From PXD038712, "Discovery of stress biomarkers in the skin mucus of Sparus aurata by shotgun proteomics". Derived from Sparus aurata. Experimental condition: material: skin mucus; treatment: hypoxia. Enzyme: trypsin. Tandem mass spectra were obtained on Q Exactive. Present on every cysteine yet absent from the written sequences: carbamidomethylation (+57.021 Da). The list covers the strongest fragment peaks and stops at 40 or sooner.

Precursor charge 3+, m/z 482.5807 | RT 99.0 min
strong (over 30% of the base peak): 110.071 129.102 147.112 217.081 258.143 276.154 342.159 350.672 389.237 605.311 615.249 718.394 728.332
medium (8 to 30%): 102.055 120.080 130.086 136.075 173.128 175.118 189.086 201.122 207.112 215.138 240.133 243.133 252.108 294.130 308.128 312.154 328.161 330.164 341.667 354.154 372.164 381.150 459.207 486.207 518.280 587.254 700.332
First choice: SFHNELLSELEK - high
PTMs: none | Molecular formula: C64H100N16O22 | Calculated mass: 1444.7198 Da | Error: +0.3 ppm | Intensity explained: 84% | Protein match: BAR/IMD domain-containing adapter protein 2 (BAIAP2, A0A671Z0D5) | Protein's organism: Sparus aurata | Neutral mass: 1444.720 Da
Peaks accounted for: 605.311 -> y5 | 615.249 -> b5 | 718.394 -> y6 | 110.071 -> imm(H) | 728.332 -> b6 | 389.237 -> y3 | 147.112 -> y1 | 129.102 -> y1-H2O | 217.081 -> SE internal | 276.154 -> y2 | 258.143 -> y2-H2O | 120.080 -> imm(F) | 330.164 -> LSE internal | 102.055 -> imm(E) | 372.164 -> b3 | 486.207 -> b4 | 130.086 -> y1-NH3 | 243.133 -> EL internal | 381.150 -> HNE internal | 518.280 -> y4 | 308.128 -> b5++ | 252.108 -> HN internal | 312.154 -> LSE-H2O internal | 354.154 -> b3-H2O | 189.086 -> SE-CO internal | 215.138 -> EL-CO internal | 207.112 -> a2 | 587.254 -> a5 | 173.128 -> LS-CO internal | 201.122 -> LS internal | 459.207 -> SELE internal